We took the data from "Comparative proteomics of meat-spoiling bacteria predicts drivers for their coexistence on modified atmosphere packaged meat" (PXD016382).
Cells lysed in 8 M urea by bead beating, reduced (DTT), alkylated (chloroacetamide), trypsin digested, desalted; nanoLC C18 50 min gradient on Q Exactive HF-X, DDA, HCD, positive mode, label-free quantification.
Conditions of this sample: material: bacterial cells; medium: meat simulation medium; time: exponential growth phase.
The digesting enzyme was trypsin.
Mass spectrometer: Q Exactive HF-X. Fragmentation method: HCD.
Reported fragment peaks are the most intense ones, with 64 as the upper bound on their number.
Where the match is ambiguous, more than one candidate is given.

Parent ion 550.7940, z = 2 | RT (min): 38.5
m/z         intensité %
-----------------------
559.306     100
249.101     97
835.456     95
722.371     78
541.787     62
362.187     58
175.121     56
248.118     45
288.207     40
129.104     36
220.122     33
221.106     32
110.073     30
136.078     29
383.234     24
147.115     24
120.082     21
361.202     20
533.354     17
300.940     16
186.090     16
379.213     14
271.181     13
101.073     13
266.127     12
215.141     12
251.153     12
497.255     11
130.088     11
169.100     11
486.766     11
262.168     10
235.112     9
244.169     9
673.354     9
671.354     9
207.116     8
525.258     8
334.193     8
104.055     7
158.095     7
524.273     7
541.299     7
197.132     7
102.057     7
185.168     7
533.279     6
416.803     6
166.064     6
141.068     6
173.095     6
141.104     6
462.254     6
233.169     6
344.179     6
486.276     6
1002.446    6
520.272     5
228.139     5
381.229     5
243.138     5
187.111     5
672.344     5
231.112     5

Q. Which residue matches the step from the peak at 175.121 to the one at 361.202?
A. A gap of 186.081 fits tryptophan (W), residue mass 186.079.

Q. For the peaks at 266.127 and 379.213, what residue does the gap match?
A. Observed 113.086, residue mass 113.084, matched to leucine or isoleucine (L/I).

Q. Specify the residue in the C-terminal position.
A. Arginine (R).

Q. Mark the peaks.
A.
175.121 y1 +R
361.202 y2 +W
462.254 y3 +T
559.306 y4 +P
722.371 y5 +Y
835.456 y6 +L
486.766 y7 2+ +H
266.127 b2 +QH
379.213 b3 +L
158.095 y1-NH3
344.179 y2-NH3
541.299 y4-H2O
248.118 b2-H2O
249.101 b2-NH3
362.187 b3-NH3
524.273 b4-H2O
525.258 b4-NH3
101.073 a1
541.787 prec-H2O 2+
251.153 internal-HL
110.073 Imm-H
136.078 Imm-Y

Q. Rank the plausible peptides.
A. QHLYPTWR (confidence 0.99)

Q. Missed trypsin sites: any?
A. No missed sites.

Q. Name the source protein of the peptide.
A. Ribose-5-phosphate isomerase A (rpiA, A0AB35FZF1, Leuconostoc gelidum), residues 154 to 161; it is shared, with other genes numbering 1.

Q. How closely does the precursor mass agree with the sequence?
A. +15.6 ppm, based on a calculated m/z of 550.7854.

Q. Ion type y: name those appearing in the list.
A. y1, y2, y3, y4, y5, y6 and y7.